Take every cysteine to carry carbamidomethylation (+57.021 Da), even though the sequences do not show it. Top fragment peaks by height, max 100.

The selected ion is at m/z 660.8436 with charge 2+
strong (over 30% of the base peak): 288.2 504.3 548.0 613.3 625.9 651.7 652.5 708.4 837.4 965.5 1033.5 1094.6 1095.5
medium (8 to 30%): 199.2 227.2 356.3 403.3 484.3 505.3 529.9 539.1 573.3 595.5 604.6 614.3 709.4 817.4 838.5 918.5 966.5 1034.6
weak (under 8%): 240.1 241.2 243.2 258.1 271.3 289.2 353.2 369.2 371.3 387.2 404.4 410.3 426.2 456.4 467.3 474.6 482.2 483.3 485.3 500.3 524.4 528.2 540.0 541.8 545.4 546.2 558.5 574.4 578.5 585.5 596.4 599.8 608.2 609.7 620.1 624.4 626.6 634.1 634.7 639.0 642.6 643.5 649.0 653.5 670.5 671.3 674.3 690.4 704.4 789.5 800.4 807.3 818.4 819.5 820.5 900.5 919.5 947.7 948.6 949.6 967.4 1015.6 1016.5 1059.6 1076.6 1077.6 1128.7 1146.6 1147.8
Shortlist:
1. LLEQEGFTDLR | 99%
Modified residues: none; Backbone bonds with an ion: 10 of 10; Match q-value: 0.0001; Order not shown by the fragments: none
Marked peaks: a2 (199.2); b2 (227.2); y2 (288.2); b3 (356.3); y3 (403.3); y3+i (404.4); b4-NH3 (467.3); y8(2+) (483.3); b4 (484.3); b4+i (485.3); y4 (504.3); y4+i (505.3); y9(2+) (548.0); y10-H2O(2+) or b5-H2O (595.5); y10(2+) (604.6); b5 (613.3); b5+i (614.3); precursor-H2O(2+) (651.7); b6 (670.5); y6 (708.4); y6+i (709.4); a7 (789.5); b7-NH3 (800.4); b7 (817.4); b7+i (818.4); y7 (837.4); y7+i (838.5); b8-H2O (900.5); b8 (918.5); b8+i (919.5); y8-NH3 (948.6); y8-NH3+i (949.6); y8 (965.5); y8+i (966.5); b9-H2O (1015.6); b9 (1033.5); b9+i (1034.6); y9-H2O (1076.6); y9 (1094.6); y9+i (1095.5); b10-H2O (1128.7); b10 (1146.6); b10+i (1147.8)

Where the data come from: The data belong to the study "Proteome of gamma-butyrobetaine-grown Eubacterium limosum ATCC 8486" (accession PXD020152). Derived from Eubacterium limosum. Conditions of this sample: strain: ATCC 8486; genome: CP019962.1; material: cells; treatment: gamma-butyrobetaine as growth substrate; dose: 50 mM; medium: defined anaerobic low salt medium. Enzyme used for proteolysis: trypsin. What were the spectra measured on? Orbitrap Fusion. Fragment m/z values are accurate only to about 0.5.